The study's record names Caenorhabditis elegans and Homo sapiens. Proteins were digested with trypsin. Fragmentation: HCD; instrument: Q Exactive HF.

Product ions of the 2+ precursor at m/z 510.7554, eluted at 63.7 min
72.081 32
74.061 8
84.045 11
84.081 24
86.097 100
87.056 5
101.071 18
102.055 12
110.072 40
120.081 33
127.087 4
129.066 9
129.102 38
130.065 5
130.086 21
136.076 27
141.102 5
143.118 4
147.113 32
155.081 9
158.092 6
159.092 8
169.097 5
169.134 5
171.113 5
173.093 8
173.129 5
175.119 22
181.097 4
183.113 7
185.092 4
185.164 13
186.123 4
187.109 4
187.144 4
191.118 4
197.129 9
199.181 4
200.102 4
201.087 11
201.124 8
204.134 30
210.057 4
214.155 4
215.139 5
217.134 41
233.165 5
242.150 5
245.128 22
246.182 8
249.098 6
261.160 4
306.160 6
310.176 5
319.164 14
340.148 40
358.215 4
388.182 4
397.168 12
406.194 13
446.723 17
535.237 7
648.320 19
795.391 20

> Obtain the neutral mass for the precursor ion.
1019.496 Da, obtained as 2 × (m/z − 1.00728).

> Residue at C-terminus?
Lysine, i.e. K.

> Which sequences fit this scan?
GAPFLESN(deam)GK (confidence 99%)

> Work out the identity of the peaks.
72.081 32 unassigned
74.061 8 unassigned
84.045 11 imm. E-H2O
84.081 24 imm. K-NH3
86.097 100 imm. L/I
87.056 5 unassigned
101.071 18 a2
102.055 12 imm. E
110.072 40 unassigned
120.081 33 imm. F
127.087 4 unassigned
129.066 9 b2
129.102 38 y1-H2O
130.065 5 unassigned
130.086 21 y1-NH3
136.076 27 unassigned
141.102 5 unassigned
143.118 4 unassigned
147.113 32 y1
155.081 9 unassigned
158.092 6 unassigned
159.092 8 unassigned
169.097 5 unassigned
169.134 5 unassigned
171.113 5 unassigned
173.093 8 unassigned
173.129 5 unassigned
175.119 22 unassigned
181.097 4 unassigned
183.113 7 unassigned
185.092 4 unassigned
185.164 13 unassigned
186.123 4 y2-H2O
187.109 4 y2-NH3
187.144 4 unassigned
191.118 4 unassigned
197.129 9 unassigned
199.181 4 unassigned
200.102 4 unassigned
201.087 11 unassigned
201.124 8 unassigned
204.134 30 y2
210.057 4 unassigned
214.155 4 unassigned
215.139 5 unassigned
217.134 41 unassigned
233.165 5 unassigned
242.150 5 unassigned
245.128 22 unassigned
246.182 8 unassigned
249.098 6 unassigned
261.160 4 unassigned
306.160 6 unassigned
310.176 5 unassigned
319.164 14 y3
340.148 40 unassigned
358.215 4 internal PFL
388.182 4 y4-H2O
397.168 12 unassigned
406.194 13 y4
446.723 17 y8++
535.237 7 y5
648.320 19 y6
795.391 20 y7

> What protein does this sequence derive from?
Carboxylesterase type B domain-containing protein (cest-9.1, Q93254, Caenorhabditis elegans), residues 309 to 318.

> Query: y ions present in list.
y1, y2, y3, y4, y5, y6, y7 and y8.

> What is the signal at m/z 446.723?
Peak m/z 446.723 -> y8++: the last 8 residues (PFLESNGK), charge 2+.